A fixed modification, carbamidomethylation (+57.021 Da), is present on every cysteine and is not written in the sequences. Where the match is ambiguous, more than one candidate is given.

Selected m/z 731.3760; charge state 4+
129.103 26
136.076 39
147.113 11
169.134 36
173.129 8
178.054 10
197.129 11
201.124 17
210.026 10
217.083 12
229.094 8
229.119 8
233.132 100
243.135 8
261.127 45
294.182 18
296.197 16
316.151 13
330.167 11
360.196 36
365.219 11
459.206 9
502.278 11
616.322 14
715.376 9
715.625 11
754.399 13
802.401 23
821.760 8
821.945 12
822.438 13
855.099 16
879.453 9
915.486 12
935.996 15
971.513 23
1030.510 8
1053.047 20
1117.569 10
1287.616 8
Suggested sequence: M(ox)LVTDLEYALDKKVEQDLWNHAFK - 0.99
Modified residues: oxidation on M1; Theoretical neutral mass: 2921.4633 Da; Bond coverage: 17 of 23; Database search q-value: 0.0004; Neutral mass: 2921.475 Da; Order taken from the database: M1-L2, T4-L6, K12-V14, E15-Q16
Fragment annotation:
  147.11 y1+
  294.18 y2+
  365.22 y3+
  502.28 y4+
  616.32 y5+
  802.40 y6+
  915.49 y7+
  1030.51 y8+
  1287.62 y10+
  821.95 y13++
  879.45 y14++
  936.00 y15++
  971.51 y16++
  1053.05 y17++
  1117.57 y18++
  855.10 y21+++
  261.13 b2+
  360.20 b3+
  129.10 y1-H2O+
  197.13 b2-CH4SO+
  296.20 b3-CH4SO+
  754.40 b7-CH4SO+
  233.13 a2+
  715.38 p-CH4SO++++
  173.13 int. VT-CO
  201.12 int. VT
  217.08 int. TD
  229.12 int. DL
  243.14 int. LE
  316.15 int. VTD
  330.17 int. TDL
  459.21 int. TDLE
  136.08 Imm-Y
  715.63 p-CH4SO++++ isotope

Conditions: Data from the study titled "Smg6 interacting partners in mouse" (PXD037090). Source organism: Mus musculus. Sample conditions: material: testis lysate; treatment: immunoprecipitation with anti-SMG7. Enzymatic digestion was performed using trypsin. Fragmentation was carried out by HCD, with LTQ Orbitrap Elite as the instrument.